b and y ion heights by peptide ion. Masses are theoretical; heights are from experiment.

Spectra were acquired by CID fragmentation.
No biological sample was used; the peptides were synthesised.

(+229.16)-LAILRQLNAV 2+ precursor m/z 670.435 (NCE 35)
303.166 = 10 <y3+> | 343.254 = 210 <b1+> | 398.784 = 140 <b5++>
407.251 = 20 <y7++> | 414.291 = 210 <b2+> | 416.250 = 10 <y4+>
462.813 = 80 <b6++> | 463.793 = 30 <y8++> | 499.311 = 80 <y9++>
519.355 = 90 <b7++> | 527.375 = 340 <b3+> | 544.309 = 20 <y5+>
576.377 = 999 <b8++> | 611.895 = 589 <b9++> | 640.460 = 260 <b4+>
700.410 = 100 <y6+> | 796.561 = 80 <b5+> | 813.494 = 170 <y7+>
924.619 = 50 <b6+> | 926.578 = 240 <y8+> | 997.615 = 460 <y9+>
1037.703 = 70 <b7+> | 1151.746 = 30 <b8+>

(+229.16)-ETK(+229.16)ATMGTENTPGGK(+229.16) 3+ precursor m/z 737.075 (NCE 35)
294.189 = 40 <y4++> | 359.213 = 30 <b1+> | 376.276 = 30 <y1+>
409.263 = 30 <b3++> | 433.297 = 60 <y2+> | 444.781 = 30 <b4++>
490.319 = 100 <y3+> | 495.305 = 80 <b5++> | 560.825 = 130 <b6++>
587.371 = 999 <y4+> | 589.336 = 140 <b7++> | 639.860 = 150 <b8++>
688.419 = 100 <y5+> | 696.853 = 20 <y12++> | 704.381 = 460 <b9++>
761.403 = 539 <b10++> | 802.462 = 240 <y6+> | 811.927 = 839 <b11++>
817.518 = 20 <b3+> | 860.453 = 10 <b12++> | 875.482 = 20 <y13++>
888.555 = 30 <b4+> | 917.474 = 60 <b14++> | 926.006 = 70 <y14++>
931.505 = 40 <y7+> | 989.603 = 30 <b5+> | 1032.552 = 20 <y8+>
1089.574 = 60 <y9+> | 1120.644 = 20 <b6+> | 1177.665 = 20 <b7+>
1220.614 = 20 <y10+> | 1278.713 = 10 <b8+> | 1407.755 = 20 <b9+>
1521.798 = 10 <b10+> | 1622.846 = 10 <b11+>

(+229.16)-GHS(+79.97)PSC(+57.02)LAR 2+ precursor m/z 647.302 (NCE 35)
246.156 = 20 <y2+> | 287.192 = 30 <b1+> | 359.240 = 50 <y3+>
424.251 = 60 <b2+> | 435.681 = 20 <y7++> | 504.210 = 30 <y8++>
519.271 = 70 <y4+> | 524.728 = 20 <b7++> | 560.246 = 50 <b8++>
591.249 = 110 <b3+> | 606.303 = 140 <y5+> | 703.356 = 999 <y6+>
775.334 = 20 <b5+> | 870.354 = 40 <y7+> | 935.364 = 30 <b6+>
1007.413 = 30 <y8+> | 1048.448 = 20 <b7+> | 1119.486 = 70 <b8+>

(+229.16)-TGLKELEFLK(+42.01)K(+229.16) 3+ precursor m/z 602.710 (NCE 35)
273.694 = 80 <y2++> | 315.213 = 50 <b4++> | 330.236 = 140 <y3++>
331.218 = 20 <b1+> | 376.276 = 959 <y1+> | 379.734 = 50 <b5++>
388.239 = 10 <b2+> | 403.771 = 200 <y4++> | 436.276 = 130 <b6++>
468.292 = 40 <y5++> | 500.797 = 100 <b7++> | 501.323 = 140 <b3+>
524.834 = 40 <y6++> | 546.381 = 999 <y2+> | 574.332 = 450 <b8++>
629.418 = 70 <b4+> | 630.874 = 400 <b9++> | 653.403 = 10 <y8++>
659.465 = 420 <y3+> | 709.945 = 10 <y9++> | 715.926 = 300 <b10++>
758.461 = 100 <b5+> | 806.534 = 320 <y4+> | 871.545 = 90 <b6+>
935.576 = 190 <y5+> | 1000.588 = 160 <b7+> | 1048.660 = 60 <y6+>
1147.656 = 40 <b8+> | 1260.740 = 20 <b9+>

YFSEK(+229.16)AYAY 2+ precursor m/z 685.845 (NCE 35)
253.118 = 50 <y2+> | 311.139 = 30 <b2+> | 398.171 = 20 <b3+>
416.182 = 40 <y3+> | 442.739 = 20 <b5++> | 478.258 = 50 <b6++>
487.219 = 110 <y4+> | 527.214 = 20 <b4+> | 530.779 = 140 <y7++>
559.790 = 270 <b7++> | 595.308 = 999 <b8++> | 604.313 = 180 <y8++>
844.477 = 30 <y5+> | 884.472 = 80 <b5+> | 955.509 = 130 <b6+>
973.519 = 20 <y6+> | 1060.551 = 70 <y7+> | 1118.572 = 130 <b7+>
1189.609 = 10 <b8+>

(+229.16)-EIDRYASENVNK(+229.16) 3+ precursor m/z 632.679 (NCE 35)
295.197 = 19 <y3++> | 359.213 = 135 <b1+> | 372.216 = 154 <b4++>
376.276 = 211 <y1+> | 416.740 = 38 <y5++> | 453.748 = 38 <b5++>
472.297 = 115 <b2+> | 489.266 = 115 <b6++> | 490.319 = 596 <y2+>
495.775 = 58 <y7++> | 532.782 = 135 <b7++> | 577.306 = 38 <y8++>
587.324 = 615 <b3+> | 589.387 = 442 <y3+> | 597.304 = 634 <b8++>
654.325 = 403 <b9++> | 655.357 = 999 <y9++> | 703.430 = 500 <y4+>
712.870 = 58 <y10++> | 743.425 = 19 <b4+> | 760.881 = 307 <b11++>
769.412 = 480 <y11++> | 832.473 = 77 <y5+> | 919.505 = 115 <y6+>
977.525 = 38 <b6+> | 990.542 = 38 <y7+> | 1153.605 = 77 <y8+>
1193.600 = 19 <b8+> | 1307.643 = 19 <b9+> | 1406.711 = 38 <b10+>

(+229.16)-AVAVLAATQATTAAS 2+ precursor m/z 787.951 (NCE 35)
301.207 = 200 <b1+> | 400.276 = 200 <b2+> | 450.219 = 100 <y5+>
471.313 = 200 <b3+> | 521.257 = 300 <y6+> | 570.381 = 400 <b4+>
649.315 = 200 <y7+> | 683.465 = 900 <b5+> | 750.363 = 700 <y8+>
754.502 = 700 <b6+> | 821.400 = 200 <y9+> | 825.540 = 999 <b7+>
892.437 = 200 <y10+> | 926.587 = 600 <b8+> | 1005.521 = 200 <y11+>
1054.646 = 400 <b9+> | 1104.589 = 100 <y12+> | 1125.683 = 400 <b10+>
1226.731 = 200 <b11+> | 1274.695 = 200 <y14+>

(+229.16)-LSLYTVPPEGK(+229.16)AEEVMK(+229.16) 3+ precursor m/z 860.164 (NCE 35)
343.254 = 50 <b1+> | 376.276 = 80 <y1+> | 430.286 = 50 <b2+>
507.316 = 30 <y2+> | 543.370 = 70 <b3+> | 606.385 = 30 <y3+>
646.886 = 10 <y7++> | 675.397 = 170 <y8++> | 706.434 = 70 <b4+>
735.427 = 60 <y4+> | 739.918 = 20 <y9++> | 788.444 = 60 <y10++>
807.481 = 170 <b5+> | 822.492 = 70 <b11++> | 836.971 = 999 <y11++>
886.505 = 60 <y12++> | 906.550 = 230 <b6+> | 922.532 = 70 <b13++>
935.507 = 50 <y6+> | 937.029 = 70 <y13++> | 987.053 = 50 <b14++>
1018.561 = 110 <y14++> | 1036.588 = 40 <b15++> | 1075.103 = 30 <y15++>
1102.108 = 40 <b16++> | 1118.619 = 100 <y16++> | 1229.698 = 30 <b9+>
1575.882 = 10 <y10+> | 1672.934 = 50 <y11+>

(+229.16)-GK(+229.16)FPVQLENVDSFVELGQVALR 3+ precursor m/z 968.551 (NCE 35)
288.203 = 10 <y2+> | 322.728 = 10 <b2++> | 359.240 = 30 <y3+>
396.263 = 50 <b3++> | 444.789 = 20 <b4++> | 458.309 = 40 <y4+>
494.323 = 160 <b5++> | 558.352 = 370 <b6++> | 586.367 = 50 <y5+>
614.895 = 240 <b7++> | 643.389 = 420 <y6+> | 644.450 = 120 <b2+>
667.359 = 20 <y12++> | 679.416 = 579 <b8++> | 736.437 = 519 <b9++>
756.473 = 340 <y7+> | 785.971 = 569 <b10++> | 791.518 = 160 <b3+>
838.436 = 50 <y15++> | 843.485 = 999 <b11++> | 885.515 = 500 <y8+>
887.001 = 420 <b12++> | 888.571 = 60 <b4+> | 894.978 = 40 <y16++>
959.007 = 80 <y17++> | 960.535 = 60 <b13++> | 984.584 = 330 <y9+>
987.639 = 120 <b5+> | 1008.542 = 20 <y18++> | 1010.069 = 380 <b14++>
1057.068 = 20 <y19++> | 1074.591 = 559 <b15++> | 1115.698 = 80 <b6+>
1130.602 = 260 <y20++> | 1131.652 = 350 <y10+> | 1159.643 = 100 <b17++>
1218.684 = 490 <y11+> | 1223.673 = 130 <b18++> | 1228.782 = 80 <b7+>
1273.207 = 130 <b19++> | 1309.231 = 120 <y21++> | 1333.711 = 609 <y12+>
1357.824 = 60 <b8+> | 1365.268 = 170 <b21++> | 1432.779 = 130 <y13+>
1471.867 = 20 <b9+> | 1546.822 = 150 <y14+> | 1570.936 = 20 <b10+>
1675.865 = 80 <y15+> | 1685.963 = 20 <b11+> | 1788.949 = 50 <y16+>

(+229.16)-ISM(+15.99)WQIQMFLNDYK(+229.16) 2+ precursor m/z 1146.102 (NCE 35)
376.276 = 182 <y1+> | 430.286 = 91 <b2+> | 539.339 = 999 <y2+>
577.322 = 91 <b3+> | 654.366 = 91 <y3+> | 768.409 = 272 <y4+>
881.493 = 272 <y5+> | 891.460 = 182 <b5+> | 1004.544 = 272 <b6+>
1028.561 = 454 <y6+> | 1159.602 = 272 <y7+> | 1263.643 = 91 <b8+>
1287.661 = 363 <y8+> | 1400.745 = 182 <y9+> | 1410.711 = 91 <b9+>
1528.803 = 91 <y10+> | 1714.882 = 91 <y11+> | 1752.865 = 272 <b12+>

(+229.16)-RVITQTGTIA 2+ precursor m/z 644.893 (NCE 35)
203.139 = 10 <y2+> | 386.271 = 30 <b1+> | 414.269 = 40 <b5++>
462.256 = 10 <y5+> | 464.793 = 60 <b6++> | 485.340 = 30 <b2+>
493.303 = 130 <b7++> | 543.827 = 999 <b8++> | 590.314 = 20 <y6+>
598.424 = 70 <b3+> | 600.369 = 410 <b9++> | 699.471 = 20 <b4+>
827.530 = 70 <b5+> | 928.578 = 40 <b6+> | 985.599 = 50 <b7+>
1086.647 = 170 <b8+>